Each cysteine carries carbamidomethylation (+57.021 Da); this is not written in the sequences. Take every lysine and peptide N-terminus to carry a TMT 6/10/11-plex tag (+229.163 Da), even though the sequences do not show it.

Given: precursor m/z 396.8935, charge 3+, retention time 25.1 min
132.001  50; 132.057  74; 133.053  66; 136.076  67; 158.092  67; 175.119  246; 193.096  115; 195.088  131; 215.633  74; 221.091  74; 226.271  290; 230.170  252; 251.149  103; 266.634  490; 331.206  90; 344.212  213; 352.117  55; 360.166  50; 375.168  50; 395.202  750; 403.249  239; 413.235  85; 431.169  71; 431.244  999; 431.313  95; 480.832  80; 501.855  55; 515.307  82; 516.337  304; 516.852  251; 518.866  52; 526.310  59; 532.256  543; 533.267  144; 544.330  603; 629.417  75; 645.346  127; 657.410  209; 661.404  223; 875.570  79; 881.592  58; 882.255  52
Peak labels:
immonium Y	136.08
y1-17	158.09
y1	175.12
internal GY-28	193.10
internal HG	195.09
internal GY	221.09
intact tag	230.17
internal LH	251.15
y4^2	266.63
b1	344.21
y3	395.20
a2	403.25
b2-18	413.24
b2	431.24
a3	516.34
b3-18	526.31
y4	532.26
b3	544.33
a4	629.42
y5	645.35
b4	657.41
Peptide candidates:
1) NSLLHGYR | confident, 99%
Theoretical neutral mass: 1187.6614 Da | Precursor error: -2.3 ppm | Intensity explained: 74% | Cleavages seen: 6 of 7 | From protein: TBC1 domain family member 17 (TBC1D17, Q9HA65) | Precursor neutral mass: 1187.659 Da | Stretches of unproven order: G6-Y7

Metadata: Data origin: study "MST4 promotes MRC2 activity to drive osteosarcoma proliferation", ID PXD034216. The sample analysed here came from Homo sapiens. Sample details: strain: SaOS-2; material: osteosarcoma cells; tmt mix: MST4 overexpression and empty vector control, three replicates each. Proteolytic enzyme: trypsin. Tandem mass spectra were obtained on Orbitrap Fusion by means of HCD fragmentation.